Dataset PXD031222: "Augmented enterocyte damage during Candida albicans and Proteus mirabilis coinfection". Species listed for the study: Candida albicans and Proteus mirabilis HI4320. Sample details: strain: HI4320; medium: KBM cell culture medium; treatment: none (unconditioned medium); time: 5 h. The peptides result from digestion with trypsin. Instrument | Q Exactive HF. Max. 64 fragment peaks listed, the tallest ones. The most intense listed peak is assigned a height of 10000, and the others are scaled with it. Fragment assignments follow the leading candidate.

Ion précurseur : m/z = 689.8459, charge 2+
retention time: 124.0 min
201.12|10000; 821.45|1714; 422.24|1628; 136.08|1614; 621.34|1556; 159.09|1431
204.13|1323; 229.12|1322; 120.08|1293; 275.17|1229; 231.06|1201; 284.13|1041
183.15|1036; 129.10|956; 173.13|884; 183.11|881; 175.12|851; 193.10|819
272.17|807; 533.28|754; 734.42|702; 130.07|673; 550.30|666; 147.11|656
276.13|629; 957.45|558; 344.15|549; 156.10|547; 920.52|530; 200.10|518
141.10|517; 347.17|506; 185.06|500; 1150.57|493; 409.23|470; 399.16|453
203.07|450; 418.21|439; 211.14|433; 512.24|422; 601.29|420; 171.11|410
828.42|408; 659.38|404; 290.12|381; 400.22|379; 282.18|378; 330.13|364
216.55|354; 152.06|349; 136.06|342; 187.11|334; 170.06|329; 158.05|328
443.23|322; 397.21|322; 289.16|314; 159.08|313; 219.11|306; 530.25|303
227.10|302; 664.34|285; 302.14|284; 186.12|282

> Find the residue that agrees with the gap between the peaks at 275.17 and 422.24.
The gap equals 147.07 and corresponds to phenylalanine (F), which has a residue mass of 147.07.

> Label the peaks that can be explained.
y1: 147.11
y2: 204.13
y3: 275.17
y4: 422.24
y5: 550.30
y6: 621.34
y7: 734.42
y8: 821.45
y9: 920.52
y11: 1150.57
b2: 229.12
b3: 344.15
b9: 957.45
y1-H2O: 129.10
y2-H2O: 186.12
y2-NH3: 187.11
y5-NH3: 533.28
a2: 201.12
internal AQ: 200.10
internal N[+0.9840]D-CO: 203.07
internal FA: 219.11
internal N[+0.9840]D: 231.06
internal QF: 276.13
internal DVS-H2O: 284.13
internal DVS: 302.14
internal N[+0.9840]DV: 330.13
internal AQF: 347.17
internal SLAQ: 400.22
immonium F: 120.08

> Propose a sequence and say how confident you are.
#1 DLN[+0.9840]DVSLAQFAGK (confidence 99%)

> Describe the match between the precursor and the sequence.
The deviation from the calculated m/z of 689.8461 is -0.3 ppm.

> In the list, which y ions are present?
y1, y2, y3, y4, y5, y6, y7, y8, y9 and y11.

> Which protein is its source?
Thiol peroxidase (tpx, B4EWJ8, Proteus mirabilis), residues 34 to 46.

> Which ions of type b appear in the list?
b2, b3 and b9.